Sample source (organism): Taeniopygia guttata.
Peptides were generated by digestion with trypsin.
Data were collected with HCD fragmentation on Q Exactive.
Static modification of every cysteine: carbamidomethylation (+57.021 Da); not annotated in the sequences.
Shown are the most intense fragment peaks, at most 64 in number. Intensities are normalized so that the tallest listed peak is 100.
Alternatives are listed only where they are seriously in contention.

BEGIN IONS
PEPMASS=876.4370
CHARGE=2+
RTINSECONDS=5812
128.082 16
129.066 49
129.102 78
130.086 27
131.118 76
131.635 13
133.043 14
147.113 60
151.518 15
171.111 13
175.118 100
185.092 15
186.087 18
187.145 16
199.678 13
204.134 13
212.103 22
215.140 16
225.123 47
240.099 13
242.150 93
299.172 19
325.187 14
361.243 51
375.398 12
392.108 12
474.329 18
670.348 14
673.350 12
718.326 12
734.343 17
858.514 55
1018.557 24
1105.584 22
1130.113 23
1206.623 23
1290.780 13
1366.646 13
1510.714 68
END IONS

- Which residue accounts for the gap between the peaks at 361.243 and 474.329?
  A difference of 113.086 is observed; it matches leucine or isoleucine (L/I), residue mass 113.084.

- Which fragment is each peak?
  129.10 → y(1)-H2O
130.09 → y(1)-NH3
133.04 → immonium C(cam)
147.11 → y(1)
185.09 → PS internal
186.09 → QG internal
187.15 → IT-CO internal
215.14 → IT internal
225.12 → b(2)-NH3
242.15 → b(2)
299.17 → b(3)
361.24 → y(3)
474.33 → y(4)
858.51 → y(8)
1018.56 → y(9)
1105.58 → y(10)
1206.62 → y(11)
1366.65 → y(12)
1510.71 → y(14)

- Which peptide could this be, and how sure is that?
  LQGSCTSCPSSLITLK - 99%

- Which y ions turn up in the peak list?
  y1, y3, y4, y8, y9, y10, y11, y12 and y14.